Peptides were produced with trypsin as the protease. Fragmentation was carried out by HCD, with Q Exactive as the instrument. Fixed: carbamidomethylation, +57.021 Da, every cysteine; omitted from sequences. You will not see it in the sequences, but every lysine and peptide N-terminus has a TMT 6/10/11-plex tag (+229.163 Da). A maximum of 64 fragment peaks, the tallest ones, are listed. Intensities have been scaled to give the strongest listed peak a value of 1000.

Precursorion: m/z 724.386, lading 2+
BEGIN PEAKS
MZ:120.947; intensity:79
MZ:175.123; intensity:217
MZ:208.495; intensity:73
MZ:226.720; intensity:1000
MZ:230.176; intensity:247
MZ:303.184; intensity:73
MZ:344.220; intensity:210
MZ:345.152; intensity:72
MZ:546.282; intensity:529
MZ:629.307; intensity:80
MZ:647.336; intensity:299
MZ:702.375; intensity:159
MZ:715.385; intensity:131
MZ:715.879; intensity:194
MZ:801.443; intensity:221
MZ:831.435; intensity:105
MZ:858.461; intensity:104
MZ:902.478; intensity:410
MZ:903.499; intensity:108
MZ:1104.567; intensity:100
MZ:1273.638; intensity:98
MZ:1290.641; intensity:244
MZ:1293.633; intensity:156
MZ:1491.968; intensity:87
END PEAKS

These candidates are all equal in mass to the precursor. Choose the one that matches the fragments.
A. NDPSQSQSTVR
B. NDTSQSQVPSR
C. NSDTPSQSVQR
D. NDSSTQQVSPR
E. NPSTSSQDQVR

Pick C, NSDTPSQSVQR. Matched b and y ions by option: 4 for A, 6 for B, 10 for C, 6 for D and 4 for E.

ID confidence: 0.99
Identified fragments: 175.123 [y1], 303.184 [y2], 801.443 [y7], 902.478 [y8], 1104.567 [y10], 344.220 [b1], 546.282 [b3], 647.336 [b4], 831.435 [b6], 1273.638 [b10], 629.307 [b4-H2O], 715.385 [prec-H2O²⁺], 715.879 [prec-NH3²⁺], 230.176 [whole tag]